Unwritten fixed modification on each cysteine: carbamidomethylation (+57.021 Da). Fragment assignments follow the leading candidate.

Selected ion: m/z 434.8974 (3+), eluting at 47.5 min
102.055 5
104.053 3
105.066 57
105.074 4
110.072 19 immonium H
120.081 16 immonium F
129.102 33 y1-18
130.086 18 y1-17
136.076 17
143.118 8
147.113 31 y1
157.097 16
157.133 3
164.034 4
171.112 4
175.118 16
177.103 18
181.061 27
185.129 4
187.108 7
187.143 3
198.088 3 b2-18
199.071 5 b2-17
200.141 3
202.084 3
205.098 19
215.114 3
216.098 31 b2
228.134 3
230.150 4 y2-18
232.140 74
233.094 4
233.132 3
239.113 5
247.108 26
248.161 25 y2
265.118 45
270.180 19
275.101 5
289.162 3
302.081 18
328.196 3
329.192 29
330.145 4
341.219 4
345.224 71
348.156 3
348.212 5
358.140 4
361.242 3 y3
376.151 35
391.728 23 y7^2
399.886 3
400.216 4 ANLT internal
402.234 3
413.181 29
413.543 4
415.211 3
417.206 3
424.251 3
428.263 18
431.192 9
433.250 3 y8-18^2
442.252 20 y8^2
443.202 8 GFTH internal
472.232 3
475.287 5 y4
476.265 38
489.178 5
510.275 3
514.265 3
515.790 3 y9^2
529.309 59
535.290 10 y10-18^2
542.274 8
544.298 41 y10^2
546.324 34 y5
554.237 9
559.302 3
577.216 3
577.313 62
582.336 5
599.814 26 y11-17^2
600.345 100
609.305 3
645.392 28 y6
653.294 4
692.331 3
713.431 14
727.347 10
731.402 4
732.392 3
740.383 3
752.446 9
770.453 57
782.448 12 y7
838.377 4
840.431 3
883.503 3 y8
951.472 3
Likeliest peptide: SQGFTHVANLTK
Estimated confidence: very high, 99%
Modified residues: none | Matched intensity: 27% | Bond coverage: 10 of 11 | Protein's organism: Liquorilactobacillus hordei | Measured neutral mass: 1301.670 Da | Order not shown by the fragments: S1-Q2
Likely interfering peptide: VGIATVGPR/2 at m/z 435.26, with b2 157.10, y1 175.12, b3 270.18, y3 329.19, b4 341.22, y4 428.26, y5 529.31, y6 600.35, y7 713.43, y8 770.45

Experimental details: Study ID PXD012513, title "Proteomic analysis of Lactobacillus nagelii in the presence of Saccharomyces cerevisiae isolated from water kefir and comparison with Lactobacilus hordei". Sample details: organism: Liquorilactobacillus hordei; strain: TMW 1.1822; material: whole culture cells; treatment: none (single culture); time: 10 hour; medium: water kefir medium. The protease used was trypsin. Instrument used: Q Exactive HF. Fragmentation used: HCD.